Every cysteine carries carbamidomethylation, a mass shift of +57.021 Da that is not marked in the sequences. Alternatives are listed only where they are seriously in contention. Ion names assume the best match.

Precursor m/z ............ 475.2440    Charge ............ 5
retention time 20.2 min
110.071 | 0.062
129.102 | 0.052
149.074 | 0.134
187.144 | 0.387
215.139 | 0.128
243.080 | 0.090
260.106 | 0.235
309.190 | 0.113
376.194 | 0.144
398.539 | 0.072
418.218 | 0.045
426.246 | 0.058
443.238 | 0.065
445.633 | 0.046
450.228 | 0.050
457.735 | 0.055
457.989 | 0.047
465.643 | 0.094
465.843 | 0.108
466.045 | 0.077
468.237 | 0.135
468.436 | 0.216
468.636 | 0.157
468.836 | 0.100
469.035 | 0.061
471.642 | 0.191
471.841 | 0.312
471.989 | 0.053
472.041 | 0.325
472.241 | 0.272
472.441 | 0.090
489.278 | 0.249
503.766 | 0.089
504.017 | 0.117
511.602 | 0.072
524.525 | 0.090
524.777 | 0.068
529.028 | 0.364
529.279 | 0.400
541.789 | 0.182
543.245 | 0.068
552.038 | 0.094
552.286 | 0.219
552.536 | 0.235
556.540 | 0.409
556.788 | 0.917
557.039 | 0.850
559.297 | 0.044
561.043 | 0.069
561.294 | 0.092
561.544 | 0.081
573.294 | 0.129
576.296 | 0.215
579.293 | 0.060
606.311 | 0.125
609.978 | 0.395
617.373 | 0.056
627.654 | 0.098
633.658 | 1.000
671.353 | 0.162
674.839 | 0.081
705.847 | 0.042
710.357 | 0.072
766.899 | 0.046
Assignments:
376.194  y4
489.278  y5 +L
617.373  y6 +K
309.190  y6 2+
426.246  y8 2+ +PH
541.789  y11 2+ +GSS
606.311  y12 2+ +E
674.839  y13 2+ +H
450.228  y13 3+
710.357  y14 2+ +A
766.899  y15 2+ +L
511.602  y15 3+
576.296  y17 3+ +GH
609.978  y18 3+ +T
633.658  y19 3+ +A
671.353  y20 3+ +L
260.106  b2 +MQ
243.080  b2-NH3
471.642  precursor-H2O 5+
471.841  precursor-NH3 5+
110.071  Imm-H
472.041  precursor-NH3 5+ iso1
472.241  precursor-NH3 5+ iso2
472.441  precursor-NH3 5+ iso3
ID: MQTLATGHLAHEGSSPHKLSGGR (0.99)
Mods: none; Error: +0.9 ppm; Bond coverage: 14 of 22; Measured neutral mass: 2371.184 Da; Stretches of unproven order: M1-Q2, G7-H8, G13-S15, P16-H17, S20-R23

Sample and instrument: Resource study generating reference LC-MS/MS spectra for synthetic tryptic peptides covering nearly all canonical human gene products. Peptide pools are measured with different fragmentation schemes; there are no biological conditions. Recorded for this sample: run type: standard. The data were collected using HCD fragmentation. The sample consists of synthetic peptides.